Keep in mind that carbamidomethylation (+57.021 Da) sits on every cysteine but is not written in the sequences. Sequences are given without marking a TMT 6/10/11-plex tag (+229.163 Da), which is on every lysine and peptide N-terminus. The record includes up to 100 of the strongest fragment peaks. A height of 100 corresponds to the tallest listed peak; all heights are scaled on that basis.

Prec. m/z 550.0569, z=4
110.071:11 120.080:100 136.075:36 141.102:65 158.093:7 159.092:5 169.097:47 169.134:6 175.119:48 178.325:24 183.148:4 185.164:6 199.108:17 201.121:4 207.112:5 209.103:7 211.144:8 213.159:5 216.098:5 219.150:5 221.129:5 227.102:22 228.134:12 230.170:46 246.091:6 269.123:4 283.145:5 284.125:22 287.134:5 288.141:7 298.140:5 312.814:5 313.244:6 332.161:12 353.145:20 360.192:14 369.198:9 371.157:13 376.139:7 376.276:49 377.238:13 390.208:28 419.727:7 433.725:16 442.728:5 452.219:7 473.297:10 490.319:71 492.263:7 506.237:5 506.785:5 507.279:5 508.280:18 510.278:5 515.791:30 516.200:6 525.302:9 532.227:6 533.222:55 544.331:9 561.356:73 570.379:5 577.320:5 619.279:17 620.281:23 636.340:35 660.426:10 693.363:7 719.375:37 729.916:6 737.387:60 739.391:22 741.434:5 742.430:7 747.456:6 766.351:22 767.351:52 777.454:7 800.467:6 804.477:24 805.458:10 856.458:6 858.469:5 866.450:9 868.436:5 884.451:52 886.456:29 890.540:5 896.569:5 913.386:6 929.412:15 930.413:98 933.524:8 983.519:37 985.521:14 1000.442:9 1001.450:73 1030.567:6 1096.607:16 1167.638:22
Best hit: FMQTFVLAPEGSVANK
Match confidence: firm, 99%
Not ruled out: none found
Modified residues: only the fixed ones
Molecular formula: C95[13C]8H163N21[15N]2O27S
Calculated mass: 2196.2019 Da
Precursor mass error: -1.5 ppm
Cleavages seen: 15 of 15
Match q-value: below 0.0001
Protein's organism: Homo sapiens
Measured neutral mass: 2196.198 Da
Peak annotations: 376.276 y1; 490.319 y2; 561.356 y3; 660.426 y4; 747.456 y5; 804.477 y6; 933.524 y7; 1030.567 y8; 515.791 y8(2+); 377.238 b1; 508.280 b2; 636.340 b3; 737.387 b4; 884.451 b5; 983.519 b6; 1096.607 b7; 1167.638 b8; 473.297 y2-NH3; 544.331 y3-NH3; 506.785 y8-H2O(2+); 507.279 y8-NH3(2+); 719.375 b4-H2O; 866.450 b5-H2O; 856.458 a5; 284.125 int PEG; 298.140 int APE; 371.157 int PEGS; 120.080 imm F; 230.170 cleaved tag

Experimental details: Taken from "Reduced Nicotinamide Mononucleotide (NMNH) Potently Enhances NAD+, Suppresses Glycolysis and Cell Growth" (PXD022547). Sample species: Homo sapiens. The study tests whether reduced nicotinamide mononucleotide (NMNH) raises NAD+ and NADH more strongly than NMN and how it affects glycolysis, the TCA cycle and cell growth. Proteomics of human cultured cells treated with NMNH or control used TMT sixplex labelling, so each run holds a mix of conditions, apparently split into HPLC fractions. Proteins extracted in 8 M urea, reduced, alkylated, trypsin digested 14 h, TMT sixplex labelled, pooled, desalted, HPLC fractionated; nano-LC-MS/MS on Orbitrap Fusion Lumos in data-dependent acquisition. Experimental condition: material: cultured cells. The proteins underwent trypsin digestion. MS/MS on Orbitrap Fusion Lumos, fragmentation by HCD.